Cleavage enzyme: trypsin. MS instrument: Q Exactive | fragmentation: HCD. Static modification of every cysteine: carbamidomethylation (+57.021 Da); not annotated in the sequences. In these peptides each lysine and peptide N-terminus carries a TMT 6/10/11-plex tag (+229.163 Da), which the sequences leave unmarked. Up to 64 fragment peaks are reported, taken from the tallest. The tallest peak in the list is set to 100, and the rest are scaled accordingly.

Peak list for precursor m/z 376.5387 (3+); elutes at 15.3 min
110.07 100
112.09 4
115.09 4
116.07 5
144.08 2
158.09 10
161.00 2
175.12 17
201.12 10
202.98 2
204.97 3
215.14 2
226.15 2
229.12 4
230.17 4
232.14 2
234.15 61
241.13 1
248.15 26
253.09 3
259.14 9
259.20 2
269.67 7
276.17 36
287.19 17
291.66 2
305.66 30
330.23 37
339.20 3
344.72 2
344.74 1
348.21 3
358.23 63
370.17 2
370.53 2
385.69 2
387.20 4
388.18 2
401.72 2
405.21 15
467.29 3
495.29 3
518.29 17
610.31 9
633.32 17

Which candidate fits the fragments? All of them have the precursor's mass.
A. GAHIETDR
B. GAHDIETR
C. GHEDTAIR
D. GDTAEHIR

Best fit: B
How many b and y ions does each candidate match? 7 for A, 12 for B, 2 for C and 2 for D.

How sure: near certain, 99%
Ion assignments: 175.12 y1 | 276.17 y2 | 405.21 y3 | 518.29 y4 | 633.32 y5 | 385.69 y6^2 | 287.19 b1 | 358.23 b2 | 495.29 b3 | 248.15 b3^2 | 610.31 b4 | 305.66 b4^2 | 158.09 y1-NH3 | 259.14 y2-NH3 | 387.20 y3-H2O | 388.18 y3-NH3 | 259.20 a1 | 330.23 a2 | 467.29 a3 | 370.53 parent-H2O^3 | 201.12 int DI-CO | 229.12 int DI | 253.09 int HD | 110.07 imm H | 112.09 imm R-NH3 | 230.17 cleaved tag